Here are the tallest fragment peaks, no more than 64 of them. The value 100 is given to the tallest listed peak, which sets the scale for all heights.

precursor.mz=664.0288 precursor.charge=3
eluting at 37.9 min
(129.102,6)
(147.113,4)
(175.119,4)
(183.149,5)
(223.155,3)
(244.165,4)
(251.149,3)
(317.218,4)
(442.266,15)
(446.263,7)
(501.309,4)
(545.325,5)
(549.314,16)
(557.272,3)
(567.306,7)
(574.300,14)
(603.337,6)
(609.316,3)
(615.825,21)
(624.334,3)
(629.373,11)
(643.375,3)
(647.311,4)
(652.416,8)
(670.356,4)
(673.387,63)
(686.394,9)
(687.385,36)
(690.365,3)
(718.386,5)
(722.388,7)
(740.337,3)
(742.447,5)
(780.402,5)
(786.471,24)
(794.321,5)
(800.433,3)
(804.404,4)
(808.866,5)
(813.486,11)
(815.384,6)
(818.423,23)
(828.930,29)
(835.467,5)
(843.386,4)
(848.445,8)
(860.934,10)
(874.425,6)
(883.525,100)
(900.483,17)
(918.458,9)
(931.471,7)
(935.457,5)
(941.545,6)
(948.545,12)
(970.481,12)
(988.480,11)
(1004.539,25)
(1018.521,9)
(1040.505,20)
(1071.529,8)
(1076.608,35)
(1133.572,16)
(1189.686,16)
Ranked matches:
1. KSVQMIMTSTPIGAVEGLK | 0.99
Modifications: none; Elemental formula: C86H152N22O27S2; Calculated mass: 1989.0639 Da; Precursor error: +0.4 ppm; Matched intensity: 41%; Precursor neutral mass: 1989.065 Da; Order not shown by the fragments: K1-M5, T8-T10, G13-A14, G17-L18
Annotated peaks: y1-18 at 129.102 | y1 at 147.113 | y3 at 317.218 | y9^2 at 442.266 | y4 at 446.263 | y5 at 545.325 | b5-17 at 557.272 | b5 at 574.300 | b6-17 at 670.356 | y7 at 673.387 | b6 at 687.385 | y8 at 786.471 | b7 at 818.423 | y9 at 883.525

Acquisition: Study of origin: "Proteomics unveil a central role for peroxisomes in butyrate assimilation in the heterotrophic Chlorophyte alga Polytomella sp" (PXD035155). Sample from Polytomella sp. SAG 198.80. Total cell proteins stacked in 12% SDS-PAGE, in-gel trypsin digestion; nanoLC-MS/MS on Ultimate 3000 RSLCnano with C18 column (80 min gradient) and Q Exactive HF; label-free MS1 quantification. Sample details: strain: SAG 198.80; material: cells; medium: HBP medium with butyrate (1 gC/L); time: exponential growth phase. Digested with trypsin. The instrument was Q Exactive HF.